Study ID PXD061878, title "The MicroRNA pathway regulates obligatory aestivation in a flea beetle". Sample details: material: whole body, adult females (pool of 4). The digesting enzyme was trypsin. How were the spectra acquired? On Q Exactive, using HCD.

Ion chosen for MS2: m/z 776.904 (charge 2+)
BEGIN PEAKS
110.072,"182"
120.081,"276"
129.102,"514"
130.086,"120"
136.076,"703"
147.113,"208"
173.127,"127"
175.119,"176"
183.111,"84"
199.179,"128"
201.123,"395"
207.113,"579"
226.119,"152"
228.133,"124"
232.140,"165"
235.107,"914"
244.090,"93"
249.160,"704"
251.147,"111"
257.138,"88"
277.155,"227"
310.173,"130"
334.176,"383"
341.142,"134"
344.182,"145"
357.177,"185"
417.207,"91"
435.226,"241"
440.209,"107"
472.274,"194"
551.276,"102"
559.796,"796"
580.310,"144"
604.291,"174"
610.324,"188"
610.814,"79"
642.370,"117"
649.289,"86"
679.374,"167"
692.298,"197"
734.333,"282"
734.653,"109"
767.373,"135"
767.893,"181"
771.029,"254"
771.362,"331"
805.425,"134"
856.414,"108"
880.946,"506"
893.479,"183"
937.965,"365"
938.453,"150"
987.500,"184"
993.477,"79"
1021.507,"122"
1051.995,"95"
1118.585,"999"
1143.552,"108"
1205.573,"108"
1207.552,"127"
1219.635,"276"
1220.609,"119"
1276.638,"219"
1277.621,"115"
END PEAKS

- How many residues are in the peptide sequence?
  14 residues.

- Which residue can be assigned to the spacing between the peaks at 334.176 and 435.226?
  They sit 101.050 apart, and that matches threonine (T) (residue mass 101.048).

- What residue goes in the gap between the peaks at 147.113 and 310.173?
  That is a gap of 163.060, so it matches tyrosine (Y) (residue mass 163.063).

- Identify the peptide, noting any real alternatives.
  SFVTPQDVVNGVYK
Confidence: 0.99
Also possible: -

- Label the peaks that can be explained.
  * 120.081 = imm F
* 129.102 = y1-18
* 130.086 = y1-17
* 136.076 = imm Y
* 147.113 = y1
* 173.127 = int. VT-28
* 183.111 = int. VT-18
* 201.123 = int. VT
* 207.113 = a2
* 226.119 = int. PQ
* 235.107 = b2
* 310.173 = y2
* 334.176 = b3
* 417.207 = b4-18
* 435.226 = b4
* 551.276 = y10-17^2+
* 559.796 = y10^2+
* 580.310 = y5
* 610.324 = y11^2+
* 679.374 = y6
* 767.893 = precursor-18^2+
* 856.414 = b8-18
* 893.479 = y8
* 1118.585 = y10
* 1219.635 = y11

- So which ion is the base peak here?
  The ion at m/z 1118.585 is y10, corresponding to the last 10 residues (PQDVVNGVYK), charge 1+.

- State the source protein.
  Fimbrin (PSYICH_LOCUS4204, A0A9P0CKT6), residues 342 to 355.